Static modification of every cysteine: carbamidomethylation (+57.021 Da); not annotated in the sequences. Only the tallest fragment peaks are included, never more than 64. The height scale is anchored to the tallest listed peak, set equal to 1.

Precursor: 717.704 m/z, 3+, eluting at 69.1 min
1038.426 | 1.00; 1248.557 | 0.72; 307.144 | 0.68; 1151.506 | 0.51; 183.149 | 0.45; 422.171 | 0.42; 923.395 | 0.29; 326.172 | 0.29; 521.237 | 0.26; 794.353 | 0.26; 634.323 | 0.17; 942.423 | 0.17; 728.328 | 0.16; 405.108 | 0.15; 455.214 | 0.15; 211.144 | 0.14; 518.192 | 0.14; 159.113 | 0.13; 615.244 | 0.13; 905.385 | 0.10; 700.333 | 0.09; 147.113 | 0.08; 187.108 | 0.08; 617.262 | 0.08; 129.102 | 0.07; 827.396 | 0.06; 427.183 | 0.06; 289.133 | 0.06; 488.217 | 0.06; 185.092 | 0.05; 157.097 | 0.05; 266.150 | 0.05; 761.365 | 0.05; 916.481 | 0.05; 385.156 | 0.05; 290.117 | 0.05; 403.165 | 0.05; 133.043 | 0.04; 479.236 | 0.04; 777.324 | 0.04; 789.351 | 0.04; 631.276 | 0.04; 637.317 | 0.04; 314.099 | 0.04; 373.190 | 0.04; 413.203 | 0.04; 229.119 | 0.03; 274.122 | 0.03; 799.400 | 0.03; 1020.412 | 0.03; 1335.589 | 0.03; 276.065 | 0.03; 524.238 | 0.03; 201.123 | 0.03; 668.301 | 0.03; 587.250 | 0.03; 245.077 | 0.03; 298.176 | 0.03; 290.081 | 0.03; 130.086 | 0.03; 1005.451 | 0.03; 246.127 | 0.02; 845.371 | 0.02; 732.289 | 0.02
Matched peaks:
ion	m/z
y1-H2O	129.102
y1-NH3	130.086
y1	147.113
b5	479.236
y20^3	634.323
b8	761.365
y10	916.481
Plausible peptides:
#1 LHGGNPANFLDVGGGATAQQVK (confidence 0.60)
Observed mass: 2150.090 Da

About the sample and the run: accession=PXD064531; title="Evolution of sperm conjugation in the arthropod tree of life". Sample details: organism: Cuerna striata; material: spermatostyles (pooled from several males); extract: SDS-PAGE gel slice, in-gel tryptic digest; fraction: gel slice 2. Protease used: trypsin. The mass spectrometer used for acquisition was Orbitrap Fusion Lumos.